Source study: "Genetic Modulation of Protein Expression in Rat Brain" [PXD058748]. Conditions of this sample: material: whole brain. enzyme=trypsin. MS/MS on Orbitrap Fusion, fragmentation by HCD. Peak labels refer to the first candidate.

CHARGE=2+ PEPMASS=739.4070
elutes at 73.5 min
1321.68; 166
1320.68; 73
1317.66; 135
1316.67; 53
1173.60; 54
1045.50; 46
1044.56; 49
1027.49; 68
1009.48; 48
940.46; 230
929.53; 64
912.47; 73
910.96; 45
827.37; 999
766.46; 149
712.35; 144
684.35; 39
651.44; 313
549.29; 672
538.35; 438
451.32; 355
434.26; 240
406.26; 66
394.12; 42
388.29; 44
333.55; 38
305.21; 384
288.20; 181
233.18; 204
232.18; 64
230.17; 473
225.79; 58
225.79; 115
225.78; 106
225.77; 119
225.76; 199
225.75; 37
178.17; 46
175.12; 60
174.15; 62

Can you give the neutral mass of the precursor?
1476.799 Da, from (m/z − 1.00728) × 2.

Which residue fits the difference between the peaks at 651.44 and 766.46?
The observed gap, 115.02, agrees with the residue mass of aspartate (D), 115.03.

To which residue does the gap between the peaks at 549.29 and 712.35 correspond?
The two peaks differ by 163.06; this matches tyrosine (Y), residue mass 163.06.

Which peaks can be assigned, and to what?
827.37 (b4) | 549.29 (b2) | 538.35 (y2) | 305.21 (cleaved tag) | 451.32 (y1) | 651.44 (y3) | 434.26 (b1) | 940.46 (b5) | 766.46 (y4) | 712.35 (b3) | 912.47 (a5) | 1027.49 (b6) | 406.26 (a1) | 929.53 (y5) | 1044.56 (y6) | 1009.48 (b6-H2O) | 394.12 (DYD internal) | 684.35 (a3)

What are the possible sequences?
(+304.21)-EDYDLSK(+304.21)
Confidence: very high

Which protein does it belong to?
Secretogranin-3 (Scg3, P47868), residues 432 to 438.